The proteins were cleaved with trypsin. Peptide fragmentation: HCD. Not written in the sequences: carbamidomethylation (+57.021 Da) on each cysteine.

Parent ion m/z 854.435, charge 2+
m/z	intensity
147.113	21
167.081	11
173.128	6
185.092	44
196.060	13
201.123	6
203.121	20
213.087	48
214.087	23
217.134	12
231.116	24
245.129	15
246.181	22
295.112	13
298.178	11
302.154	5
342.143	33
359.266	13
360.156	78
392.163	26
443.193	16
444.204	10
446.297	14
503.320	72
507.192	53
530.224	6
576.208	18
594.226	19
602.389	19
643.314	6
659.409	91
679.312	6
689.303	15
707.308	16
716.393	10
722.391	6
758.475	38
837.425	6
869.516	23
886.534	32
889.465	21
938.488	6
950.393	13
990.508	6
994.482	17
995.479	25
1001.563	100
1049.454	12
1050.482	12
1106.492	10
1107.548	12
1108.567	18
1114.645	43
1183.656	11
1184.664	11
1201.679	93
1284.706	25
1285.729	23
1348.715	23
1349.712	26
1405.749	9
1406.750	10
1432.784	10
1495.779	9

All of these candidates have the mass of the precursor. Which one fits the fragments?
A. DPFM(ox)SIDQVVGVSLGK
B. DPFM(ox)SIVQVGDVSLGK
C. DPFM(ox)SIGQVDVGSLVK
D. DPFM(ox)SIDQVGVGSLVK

Selected: D, DPFM(ox)SIDQVGVGSLVK. The b and y ion matches total 17 for A, 12 for B, 17 for C and 22 for D.

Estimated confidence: confident
Fragment annotation:
mz,ion
147.113,y1+
173.128,SI-CO internal
185.092,a2+
201.123,SI internal
213.087,b2+
217.134,PF-CO internal
245.129,PF internal
246.181,y2+
295.112,FM(ox) internal
342.143,b3-H2O+
359.266,y3+
360.156,b3+
392.163,PFM(ox) internal
443.193,b4-CH4SO+
446.297,y4+
503.320,y5+
507.192,b4+
530.224,b5-CH4SO+
576.208,b5-H2O+
594.226,b5+
602.389,y6+
643.314,b6-CH4SO+
659.409,y7+
679.312,a6+
689.303,b6-H2O+
707.308,b6+
758.475,y8+
869.516,y9-NH3+
886.534,y9+
950.393,b8+
1001.563,y10+
1049.454,b9+
1106.492,b10+
1114.645,y11+
1201.679,y12+
1348.715,y13+
1349.712,y13+ isotope
1495.779,y14+